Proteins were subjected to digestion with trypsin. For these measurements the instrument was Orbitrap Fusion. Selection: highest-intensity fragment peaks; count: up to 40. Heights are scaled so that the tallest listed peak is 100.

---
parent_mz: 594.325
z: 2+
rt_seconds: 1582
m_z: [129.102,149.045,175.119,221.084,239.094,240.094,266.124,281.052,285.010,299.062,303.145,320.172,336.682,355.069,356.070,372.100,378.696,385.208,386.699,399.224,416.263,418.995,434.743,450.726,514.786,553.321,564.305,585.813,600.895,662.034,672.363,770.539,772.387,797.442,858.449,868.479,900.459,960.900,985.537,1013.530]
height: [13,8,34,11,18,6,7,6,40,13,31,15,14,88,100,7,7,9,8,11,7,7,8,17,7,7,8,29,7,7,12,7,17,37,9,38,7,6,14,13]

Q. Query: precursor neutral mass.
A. 1186.635 Da, i.e. (m/z − 1.00728) × 2.

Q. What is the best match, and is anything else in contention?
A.
1. YRAPFHQLR (very strong)

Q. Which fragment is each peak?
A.
mz,ion
175.119,y1
416.263,y3
553.321,y4
797.442,y6
399.224,y6^2+
868.479,y7
434.743,y7^2+
320.172,b2
772.387,b6
386.699,b6^2+
450.726,b7^2+
1013.530,b8
303.145,b2-NH3
985.537,a8
585.813,parent-NH3^2+